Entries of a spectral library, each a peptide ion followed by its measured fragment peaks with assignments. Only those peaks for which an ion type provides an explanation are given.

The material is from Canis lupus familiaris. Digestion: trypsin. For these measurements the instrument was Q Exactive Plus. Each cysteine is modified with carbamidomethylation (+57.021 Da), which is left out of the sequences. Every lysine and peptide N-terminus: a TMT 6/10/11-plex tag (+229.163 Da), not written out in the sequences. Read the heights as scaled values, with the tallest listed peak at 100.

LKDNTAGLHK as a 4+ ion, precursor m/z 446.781
110.072: 100 [immonium H]; 230.171: 59 [tag ion]; 251.151: 3 [internal LH]; 257.171: 56 [y2^2]; 342.222: 3 [y4^2]; 350.760: 4 [b2^2];
376.276: 74 [y1]; 408.274: 27 [b3^2]; 465.295: 16 [b4^2]; 506.816: 5 [b5-18^2]; 513.336: 30 [y2]; 515.820: 21 [b5^2];
551.338: 17 [b6^2]; 579.849: 57 [b7^2]; 636.393: 12 [b8^2]; 683.442: 6 [y4]
Confidence: 99%

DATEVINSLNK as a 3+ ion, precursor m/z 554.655
102.055: 14 [immonium E]; 230.170: 100 [tag ion]; 376.276: 70 [y1]; 416.232: 6 [b2]; 490.319: 56 [y2]; 517.281: 10 [b3];
603.405: 14 [y3]; 618.327: 10 [a4]; 646.324: 74 [b4]; 690.436: 13 [y4]; 717.397: 9 [a5]; 745.393: 56 [b5];
804.479: 14 [y5]; 858.476: 12 [b6]
Confidence: 99%

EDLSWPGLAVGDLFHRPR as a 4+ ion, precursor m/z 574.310
110.072: 30 [immonium H]; 112.087: 8 [immonium R-17]; 120.081: 40 [immonium F]; 143.118: 13 [internal GL-28]; 155.081: 34 [internal PG]; 158.092: 9 [y1-17];
159.092: 100 [immonium W]; 171.112: 11 [internal GL]; 175.119: 31 [y1]; 229.118: 5 [internal DL]; 230.170: 50 [tag ion]; 268.165: 14 [internal PGL];
272.171: 10 [y2]; 331.217: 6 [a1]; 339.201: 11 [internal PGLA]; 359.212: 6 [b1]; 413.247: 24 [y6^2]; 474.240: 39 [b2];
478.935: 13 [y13^3]; 499.268: 9 [y8^2]; 548.804: 13 [y9^2]; 584.324: 18 [y10^2]; 587.324: 23 [b3]; 640.863: 8 [y11^2];
641.363: 11 [y11^2 M+1]; 646.363: 9 [a4]; 656.343: 16 [b4-18]; 669.376: 36 [y12^2]; 674.356: 49 [b4]; 717.901: 35 [y13^2];
832.435: 13 [a5]; 842.421: 7 [b5-18]; 860.427: 11 [b5]
Confidence: 99%

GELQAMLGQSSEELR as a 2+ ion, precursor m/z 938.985
101.072: 7 [immonium Q]; 104.053: 10 [immonium M]; 112.087: 8 [immonium R-17]; 158.092: 22 [y1-17]; 175.119: 93 [y1]; 217.082: 6 [internal SE];
230.170: 62 [tag ion]; 259.092: 6 [internal EE]; 259.197: 8 [a1]; 271.176: 18 [y2-17]; 287.192: 26 [b1]; 288.203: 88 [y2];
346.126: 7 [internal SEE]; 388.239: 44 [a2]; 416.234: 100 [b2]; 417.243: 36 [y3]; 433.156: 8 [internal SSEE]; 501.323: 20 [a3];
529.319: 49 [b3]; 629.383: 15 [a4]; 633.321: 9 [y5]; 657.376: 74 [b4]; 700.418: 13 [a5]; 720.349: 17 [y6];
728.413: 66 [b5]; 831.453: 7 [a6]; 848.406: 6 [y7]; 859.455: 70 [b6]; 888.406: 5 [y8-17]; 905.433: 39 [y8];
929.980: 30 [p-18^2]; 930.476: 47 [p-17^2]; 944.539: 5 [a7]; 972.538: 41 [b7]; 1018.515: 25 [y9]; 1029.562: 21 [b8];
1149.561: 27 [y10]; 1157.618: 13 [b9]; 1220.593: 37 [y11]; 1244.647: 7 [b10]; 1348.659: 26 [y12]; 1460.712: 9 [b12];
1461.741: 34 [y13]; 1589.765: 13 [b13]; 1590.773: 17 [y14]
Confidence: 99%